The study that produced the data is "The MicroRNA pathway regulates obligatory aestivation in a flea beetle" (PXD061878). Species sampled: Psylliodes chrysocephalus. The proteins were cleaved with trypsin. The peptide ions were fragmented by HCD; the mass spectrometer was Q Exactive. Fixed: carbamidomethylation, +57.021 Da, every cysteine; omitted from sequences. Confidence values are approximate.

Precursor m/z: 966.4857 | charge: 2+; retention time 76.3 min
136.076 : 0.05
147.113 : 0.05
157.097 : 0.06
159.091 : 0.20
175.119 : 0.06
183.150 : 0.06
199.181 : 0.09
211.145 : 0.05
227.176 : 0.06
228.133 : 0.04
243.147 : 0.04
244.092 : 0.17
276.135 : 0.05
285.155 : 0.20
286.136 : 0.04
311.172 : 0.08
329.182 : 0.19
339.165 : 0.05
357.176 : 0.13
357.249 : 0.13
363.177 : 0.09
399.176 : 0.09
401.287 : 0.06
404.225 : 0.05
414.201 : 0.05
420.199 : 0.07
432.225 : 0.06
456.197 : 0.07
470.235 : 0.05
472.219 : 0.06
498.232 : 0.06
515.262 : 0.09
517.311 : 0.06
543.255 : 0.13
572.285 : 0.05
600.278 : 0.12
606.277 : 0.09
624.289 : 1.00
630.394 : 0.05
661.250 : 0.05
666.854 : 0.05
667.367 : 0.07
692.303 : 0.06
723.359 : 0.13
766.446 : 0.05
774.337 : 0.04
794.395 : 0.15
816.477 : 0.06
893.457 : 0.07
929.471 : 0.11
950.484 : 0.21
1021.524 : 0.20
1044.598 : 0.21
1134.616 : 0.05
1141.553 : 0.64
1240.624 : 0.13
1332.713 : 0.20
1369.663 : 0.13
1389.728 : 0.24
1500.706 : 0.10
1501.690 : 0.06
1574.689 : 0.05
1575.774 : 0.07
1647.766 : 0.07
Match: ADGLWGPTLAGVAVPAGHGW
Probability: 0.90
Bonds covered: 13 of 19 | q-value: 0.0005 | From protein: Uncharacterized protein (PSYICH_LOCUS8536, A0A9P0GAJ5) | Location: 124-143 | Organism: Psylliodes chrysocephalus
Annotated peaks:
157.10 GV internal
159.09 immonium W
228.13 AGV internal
244.09 b3
329.18 a4
339.17 b4-H2O
357.18 b4
363.18 PAGH internal
399.18 y3
420.20 PAGHG internal
456.20 y4
472.22 DGLW internal
515.26 a5
543.26 b5
572.29 a6
600.28 b6
624.29 y6
666.85 y14^2+
723.36 y7
794.40 y8
893.46 y9
950.48 y10
1021.52 y11
1134.62 y12
1332.71 y14
1389.73 y15